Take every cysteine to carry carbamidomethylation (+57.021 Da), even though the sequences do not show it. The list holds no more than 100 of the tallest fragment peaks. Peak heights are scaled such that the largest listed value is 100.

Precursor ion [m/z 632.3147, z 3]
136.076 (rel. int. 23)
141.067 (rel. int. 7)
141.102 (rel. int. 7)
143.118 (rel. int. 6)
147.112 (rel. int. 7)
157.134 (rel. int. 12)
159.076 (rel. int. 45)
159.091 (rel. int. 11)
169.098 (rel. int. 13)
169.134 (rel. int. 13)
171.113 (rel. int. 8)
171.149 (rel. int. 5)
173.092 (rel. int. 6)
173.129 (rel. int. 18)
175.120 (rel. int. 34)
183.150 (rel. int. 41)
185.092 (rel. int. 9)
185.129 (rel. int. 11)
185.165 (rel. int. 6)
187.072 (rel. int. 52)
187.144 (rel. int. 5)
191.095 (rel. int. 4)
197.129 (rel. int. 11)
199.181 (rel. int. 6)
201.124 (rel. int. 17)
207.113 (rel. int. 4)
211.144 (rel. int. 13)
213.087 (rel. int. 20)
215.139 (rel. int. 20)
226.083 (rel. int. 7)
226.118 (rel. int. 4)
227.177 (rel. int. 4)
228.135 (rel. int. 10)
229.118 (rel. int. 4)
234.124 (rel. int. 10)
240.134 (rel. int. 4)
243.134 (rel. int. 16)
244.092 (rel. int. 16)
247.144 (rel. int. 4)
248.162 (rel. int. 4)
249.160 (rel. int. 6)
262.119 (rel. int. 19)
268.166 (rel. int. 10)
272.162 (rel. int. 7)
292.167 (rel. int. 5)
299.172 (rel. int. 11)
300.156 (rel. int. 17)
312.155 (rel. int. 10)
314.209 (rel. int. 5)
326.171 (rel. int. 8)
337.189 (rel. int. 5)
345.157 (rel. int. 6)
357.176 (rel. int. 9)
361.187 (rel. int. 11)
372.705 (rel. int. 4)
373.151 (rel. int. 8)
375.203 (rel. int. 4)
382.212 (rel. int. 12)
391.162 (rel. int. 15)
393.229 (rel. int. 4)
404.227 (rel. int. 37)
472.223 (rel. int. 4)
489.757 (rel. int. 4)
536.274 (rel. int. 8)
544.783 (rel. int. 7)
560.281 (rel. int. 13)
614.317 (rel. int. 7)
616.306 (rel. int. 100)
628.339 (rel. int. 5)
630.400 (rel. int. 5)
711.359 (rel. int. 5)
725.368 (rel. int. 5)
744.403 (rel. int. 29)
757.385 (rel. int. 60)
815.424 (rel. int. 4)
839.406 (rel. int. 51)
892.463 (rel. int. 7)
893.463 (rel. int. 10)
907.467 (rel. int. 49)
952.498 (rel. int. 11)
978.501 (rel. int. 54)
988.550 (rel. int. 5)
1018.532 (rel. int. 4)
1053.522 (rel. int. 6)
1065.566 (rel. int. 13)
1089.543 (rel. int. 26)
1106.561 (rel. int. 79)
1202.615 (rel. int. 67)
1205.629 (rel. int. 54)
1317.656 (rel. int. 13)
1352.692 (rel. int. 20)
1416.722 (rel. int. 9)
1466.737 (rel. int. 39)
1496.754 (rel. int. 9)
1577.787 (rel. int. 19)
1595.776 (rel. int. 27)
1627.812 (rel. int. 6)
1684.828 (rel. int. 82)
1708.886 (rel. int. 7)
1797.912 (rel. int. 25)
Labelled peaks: y1+ +R = 175.120; y4+ +AAS = 404.227; y6+ +PD = 616.306; y7+ +K = 744.403; y7++ = 372.705; y8+ +Y = 907.467; y9+ +A = 978.501; y9++ = 489.757; y10+ +Q = 1106.561; y11+ +V = 1205.629; y12+ +F = 1352.692; y13+ +N = 1466.737; y14+ +E = 1595.776; y15+ +L = 1708.886; b2+ +DA = 187.072; b3+ +L = 300.156; y10-NH3+ = 1089.543; y10-H2O++ = 544.783; y13-NH3++ = 725.368; y14-H2O+ = 1577.787; a2+ = 159.076; a3+ = 272.162; int AL-CO = 157.134; int PD-CO = 185.092; int AL = 185.129; int PD = 213.087; int LE-CO = 215.139; int EN-H2O = 226.083; int VQ = 228.135; int NF-CO = 234.124; int LE = 243.134; int EN = 244.092; int FV = 247.144; int NF = 262.119; int YK = 292.167; int VQA = 299.172; int LEN = 357.176; int NFV = 361.187; int ENF-H2O = 373.151; int FVQ = 375.203; int ENF = 391.162; imm Y = 136.076
Peptide call: DALENFVQAYKPDAASR
Confidence in the match: high
Modifications: none
Molecular formula: C83H127N23O28
Theoretical neutral mass: 1893.9221 Da
Precursor mass error: +0.1 ppm
Explained intensity: 57%
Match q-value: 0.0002
Source protein: ATP synthase subunit alpha (atpA, A0ABY3Z0A8)
Protein's organism: Streptomyces rimosus
Observed mass: 1893.922 Da

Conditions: Taxonomy: Streptomyces rimosus subsp. rimosus. Sample conditions: material: cells. Peptides were produced with trypsin as the protease. Tandem mass spectra were obtained on Q Exactive HF. Processing: isotope clusters collapsed and converted to charge 1; other peaks left as measured.